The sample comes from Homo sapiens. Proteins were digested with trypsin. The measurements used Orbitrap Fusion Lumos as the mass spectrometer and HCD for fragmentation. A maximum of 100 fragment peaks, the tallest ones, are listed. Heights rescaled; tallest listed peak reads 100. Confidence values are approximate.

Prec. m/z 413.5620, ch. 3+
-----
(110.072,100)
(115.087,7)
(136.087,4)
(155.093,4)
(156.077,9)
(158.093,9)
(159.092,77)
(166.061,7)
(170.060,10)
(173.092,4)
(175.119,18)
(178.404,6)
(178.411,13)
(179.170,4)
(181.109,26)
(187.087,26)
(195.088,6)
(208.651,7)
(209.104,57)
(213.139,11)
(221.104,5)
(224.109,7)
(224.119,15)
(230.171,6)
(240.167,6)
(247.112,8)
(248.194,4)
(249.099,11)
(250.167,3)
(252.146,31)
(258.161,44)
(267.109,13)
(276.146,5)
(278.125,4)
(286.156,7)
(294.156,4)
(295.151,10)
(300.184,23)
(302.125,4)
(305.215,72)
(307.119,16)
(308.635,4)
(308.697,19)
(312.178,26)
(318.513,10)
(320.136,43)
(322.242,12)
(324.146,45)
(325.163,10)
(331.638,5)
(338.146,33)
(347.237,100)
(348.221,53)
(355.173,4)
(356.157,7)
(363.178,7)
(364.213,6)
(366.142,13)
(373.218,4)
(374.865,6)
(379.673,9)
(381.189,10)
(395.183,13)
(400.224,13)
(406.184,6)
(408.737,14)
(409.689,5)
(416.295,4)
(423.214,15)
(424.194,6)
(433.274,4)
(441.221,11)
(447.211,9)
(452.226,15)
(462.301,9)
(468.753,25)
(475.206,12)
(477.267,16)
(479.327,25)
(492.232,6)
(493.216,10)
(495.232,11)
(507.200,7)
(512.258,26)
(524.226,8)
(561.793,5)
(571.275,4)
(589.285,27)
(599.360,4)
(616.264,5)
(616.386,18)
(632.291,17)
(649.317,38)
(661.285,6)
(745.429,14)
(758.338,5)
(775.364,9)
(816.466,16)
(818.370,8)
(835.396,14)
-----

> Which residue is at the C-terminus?
R = arginine.

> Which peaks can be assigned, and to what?
175.119 is y1, 312.178 is y2, 441.221 is y3, 512.258 is y4, 649.317 is y5, 325.163 is y5^2+, 835.396 is y6, 364.213 is b3^2+, 158.093 is y1-17, 295.151 is y2-17, 423.214 is y3-18, 424.194 is y3-17, 495.232 is y4-17, 632.291 is y5-17, 818.370 is y6-17, 409.689 is y6-17^2+, 320.136 is int. HAE-18, 338.146 is int. HAE, 395.183 is int. WHA, 475.206 is int. HAEH, 524.226 is int. WHAE, 110.072 is imm H, 159.092 is imm W, 305.215 is cleaved tag

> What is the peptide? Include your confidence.
(+304.21)-VWHAEHR
Certainty: near certain
Next best: -

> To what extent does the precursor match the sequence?
The theoretical m/z is 413.5620, which gives an error of +0.1 ppm.

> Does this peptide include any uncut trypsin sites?
Missed cleavages: none.

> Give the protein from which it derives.
Ezrin (EZR, P15311), residues 174 to 180.